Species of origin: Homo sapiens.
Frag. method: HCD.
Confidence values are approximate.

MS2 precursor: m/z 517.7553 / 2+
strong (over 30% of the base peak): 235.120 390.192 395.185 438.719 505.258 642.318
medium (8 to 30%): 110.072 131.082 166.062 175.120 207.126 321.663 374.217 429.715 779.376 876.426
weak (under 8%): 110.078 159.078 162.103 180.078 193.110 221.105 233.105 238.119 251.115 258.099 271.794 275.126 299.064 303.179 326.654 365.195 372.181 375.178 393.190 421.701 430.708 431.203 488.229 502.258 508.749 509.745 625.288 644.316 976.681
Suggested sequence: SAPHHMAQR
P(correct): 99%
Runners-up: none found
Taxon: Homo sapiens | Precursor neutral mass: 1033.496 Da
Fragment assignments: 175.120 y1 | 303.179 y2 | 374.217 y3 | 505.258 y4 | 642.318 y5 | 321.663 y5++ | 779.376 y6 | 390.192 y6++ | 876.426 y7 | 438.719 y7++ | 159.078 b2 | 393.190 b4 | 488.229 y4-NH3 | 625.288 y5-NH3 | 238.119 b3-H2O | 375.178 b4-H2O | 131.082 a2 | 365.195 a4 | 508.749 precursor-H2O++ | 207.126 int. PH-CO | 235.120 int. PH | 275.126 int. HH | 372.181 int. PHH | 110.072 imm(H)